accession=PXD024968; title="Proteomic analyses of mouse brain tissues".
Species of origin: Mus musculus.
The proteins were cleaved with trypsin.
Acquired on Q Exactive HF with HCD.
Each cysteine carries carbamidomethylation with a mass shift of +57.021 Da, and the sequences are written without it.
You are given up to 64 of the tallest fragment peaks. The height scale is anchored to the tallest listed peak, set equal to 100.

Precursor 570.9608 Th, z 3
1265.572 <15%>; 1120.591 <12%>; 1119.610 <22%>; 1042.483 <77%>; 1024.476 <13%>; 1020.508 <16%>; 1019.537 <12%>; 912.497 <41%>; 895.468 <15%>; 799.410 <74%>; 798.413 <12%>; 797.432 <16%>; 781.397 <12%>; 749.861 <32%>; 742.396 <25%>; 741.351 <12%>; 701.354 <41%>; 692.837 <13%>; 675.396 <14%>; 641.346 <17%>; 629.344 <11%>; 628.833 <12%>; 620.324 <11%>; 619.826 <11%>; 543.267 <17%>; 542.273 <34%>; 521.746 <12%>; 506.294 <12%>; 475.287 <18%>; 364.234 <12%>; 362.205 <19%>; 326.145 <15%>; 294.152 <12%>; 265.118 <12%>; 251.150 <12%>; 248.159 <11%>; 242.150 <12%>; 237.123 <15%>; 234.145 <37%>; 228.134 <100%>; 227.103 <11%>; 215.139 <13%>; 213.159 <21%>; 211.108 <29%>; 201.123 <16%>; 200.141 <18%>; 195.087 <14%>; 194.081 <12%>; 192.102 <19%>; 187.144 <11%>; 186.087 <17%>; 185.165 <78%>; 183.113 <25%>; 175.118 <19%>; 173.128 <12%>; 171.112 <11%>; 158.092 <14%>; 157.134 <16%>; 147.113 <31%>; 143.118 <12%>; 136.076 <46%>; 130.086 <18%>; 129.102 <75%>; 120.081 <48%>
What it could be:
1. VLNASAIPEGQFIDSK plus a sodium ion in place of a proton (+21.982 Da), site not determined: 0.40
2. something else: 0.60
Identified fragments:
1265.572 <15%> <?>; 1120.591 <12%> <?>; 1119.610 <22%> <?>; 1042.483 <77%> <y9>; 1024.476 <13%> <y9-H2O>; 1020.508 <16%> <?>; 1019.537 <12%> <?>; 912.497 <41%> <?>; 895.468 <15%> <?>; 799.410 <74%> <?>; 798.413 <12%> <?>; 797.432 <16%> <?>; 781.397 <12%> <?>; 749.861 <32%> <y14 2+>; 742.396 <25%> <?>; 741.351 <12%> <y14-NH3 2+>; 701.354 <41%> <?>; 692.837 <13%> <y13 2+>; 675.396 <14%> <?>; 641.346 <17%> <?>; 629.344 <11%> <?>; 628.833 <12%> <?>; 620.324 <11%> <?>; 619.826 <11%> <?>; 543.267 <17%> <?>; 542.273 <34%> <?>; 521.746 <12%> <y9 2+>; 506.294 <12%> <?>; 475.287 <18%> <?>; 364.234 <12%> <?>; 362.205 <19%> <?>; 326.145 <15%> <?>; 294.152 <12%> <?>; 265.118 <12%> <?>; 251.150 <12%> <?>; 248.159 <11%> <?>; 242.150 <12%> <?>; 237.123 <15%> <?>; 234.145 <37%> <y2>; 228.134 <100%> <?>; 227.103 <11%> <?>; 215.139 <13%> <?>; 213.159 <21%> <b2>; 211.108 <29%> <?>; 201.123 <16%> <?>; 200.141 <18%> <?>; 195.087 <14%> <?>; 194.081 <12%> <?>; 192.102 <19%> <?>; 187.144 <11%> <?>; 186.087 <17%> <?>; 185.165 <78%> <a2>; 183.113 <25%> <?>; 175.118 <19%> <?>; 173.128 <12%> <?>; 171.112 <11%> <?>; 158.092 <14%> <?>; 157.134 <16%> <?>; 147.113 <31%> <y1>; 143.118 <12%> <?>; 136.076 <46%> <?>; 130.086 <18%> <y1-NH3>; 129.102 <75%> <y1-H2O>; 120.081 <48%> <immonium F>